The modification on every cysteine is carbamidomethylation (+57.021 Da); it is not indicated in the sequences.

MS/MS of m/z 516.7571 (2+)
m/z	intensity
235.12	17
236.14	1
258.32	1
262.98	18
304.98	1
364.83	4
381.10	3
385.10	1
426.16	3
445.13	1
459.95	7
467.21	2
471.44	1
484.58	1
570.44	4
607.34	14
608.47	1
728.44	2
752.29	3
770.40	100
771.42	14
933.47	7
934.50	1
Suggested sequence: VYYSMLEK
Estimated probability: 0.90
PTMs: none | Molecular formula: C48H73N9O14S | Theoretical neutral mass: 1031.4998 Da | Precursor mass error: -0.1 ppm | Explained intensity: 85% | Cleavages seen: 3 of 7 | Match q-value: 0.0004 | Measured neutral mass: 1031.500 Da | Stretches of unproven order: S4-K8
Ion assignments: 607.34 [y5], 770.40 [y6], 933.47 [y7], 262.98 [b2], 426.16 [b3], 752.29 [y6-H2O], 235.12 [a2], 608.47 [y5 M+1], 771.42 [y6 M+1], 934.50 [y7 M+1]

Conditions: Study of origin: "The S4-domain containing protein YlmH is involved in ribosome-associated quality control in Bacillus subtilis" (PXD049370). Organism of origin: Bacillus subtilis subsp. subtilis str. 168. Recorded for this sample: strain: 168; material: cells; medium: LB; extract: anti-FLAG affinity pull-down, in-gel tryptic digest. The protease used was trypsin. Measurements were performed with Q Exactive Plus as the instrument. Fragment tolerance: 0.5 m/z.